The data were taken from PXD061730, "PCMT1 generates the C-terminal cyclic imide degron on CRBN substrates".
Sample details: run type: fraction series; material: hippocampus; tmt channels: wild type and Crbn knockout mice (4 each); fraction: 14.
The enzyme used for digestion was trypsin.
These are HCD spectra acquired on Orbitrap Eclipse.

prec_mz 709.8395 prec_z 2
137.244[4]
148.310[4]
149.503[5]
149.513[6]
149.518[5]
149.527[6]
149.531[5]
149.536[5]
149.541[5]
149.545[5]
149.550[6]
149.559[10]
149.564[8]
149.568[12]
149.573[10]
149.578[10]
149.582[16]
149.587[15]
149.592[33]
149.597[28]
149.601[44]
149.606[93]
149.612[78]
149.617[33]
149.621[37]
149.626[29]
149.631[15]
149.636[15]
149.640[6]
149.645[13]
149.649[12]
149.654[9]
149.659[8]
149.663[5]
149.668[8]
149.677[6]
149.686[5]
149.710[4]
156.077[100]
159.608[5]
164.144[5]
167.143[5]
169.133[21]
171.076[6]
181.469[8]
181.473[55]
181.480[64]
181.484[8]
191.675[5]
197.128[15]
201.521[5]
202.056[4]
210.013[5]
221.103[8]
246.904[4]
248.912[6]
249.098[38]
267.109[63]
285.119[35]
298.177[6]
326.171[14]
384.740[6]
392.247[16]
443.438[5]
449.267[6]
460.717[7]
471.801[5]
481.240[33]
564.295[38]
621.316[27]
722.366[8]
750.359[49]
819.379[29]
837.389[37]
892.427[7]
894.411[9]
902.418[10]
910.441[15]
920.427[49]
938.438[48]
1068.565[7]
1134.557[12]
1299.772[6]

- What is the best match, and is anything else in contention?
  (tmtpro)-SGDGESTPVEH, probability 99%

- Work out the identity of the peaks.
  {"y1": 156.077, "y2-H2O": 267.109, "b7-H2O": 920.427, "b5": 750.359, "b7": 938.438, "b3": 564.295, "b6": 837.389, "y2": 285.119, "y4": 481.240, "b6-H2O": 819.379, "b4": 621.316, "b1": 392.247, "a7": 910.441, "internal-PVE": 326.171, "b9": 1134.557, "a5": 722.366, "internal-TPV": 298.177, "b2": 449.267}